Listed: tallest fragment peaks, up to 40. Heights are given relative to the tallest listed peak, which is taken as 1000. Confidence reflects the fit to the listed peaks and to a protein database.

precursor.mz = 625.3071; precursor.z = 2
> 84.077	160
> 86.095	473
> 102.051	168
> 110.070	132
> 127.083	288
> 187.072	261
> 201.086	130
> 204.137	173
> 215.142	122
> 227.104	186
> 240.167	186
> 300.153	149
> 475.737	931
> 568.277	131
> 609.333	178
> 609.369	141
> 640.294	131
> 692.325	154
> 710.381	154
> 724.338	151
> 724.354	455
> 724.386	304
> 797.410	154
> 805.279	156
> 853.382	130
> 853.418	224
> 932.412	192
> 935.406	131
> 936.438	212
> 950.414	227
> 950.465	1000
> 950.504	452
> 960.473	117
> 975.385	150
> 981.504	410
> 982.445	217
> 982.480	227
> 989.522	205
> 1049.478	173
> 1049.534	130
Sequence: EGLPEDGTLYR
Confidence: confident, 99%
Modified residues: none
Precursor mass error: +0.8 ppm
Explained intensity: 38%
Cleavages seen: 5 of 10
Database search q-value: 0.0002
Source protein: General transcription factor 3C polypeptide 2 (GTF3C2, Q8WUA4)
Precursor neutral mass: 1248.600 Da
Fragment annotation:
| m/z | ion |
|---|---|
| 86.095 | L/I immonium |
| 187.072 | b2 |
| 300.153 | b3 |
| 475.737 | y8^2+ |
| 609.333 | y5 |
| 724.354 | y6 |
| 853.418 | y7 |
| 950.465 | y8 |

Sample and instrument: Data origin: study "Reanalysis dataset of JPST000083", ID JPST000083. The sample derives from Homo sapiens. Deep proteome profiling of a human induced pluripotent stem cell line by single-shot LC-MS/MS on a two-meter monolithic silica C18 capillary column without prefractionation. there are no experimental groups. Recorded for this sample: strain: 414C2 induced pluripotent stem cell line; material: cells. Digestion was done with trypsin. The measurements were made on TripleTOF 5600.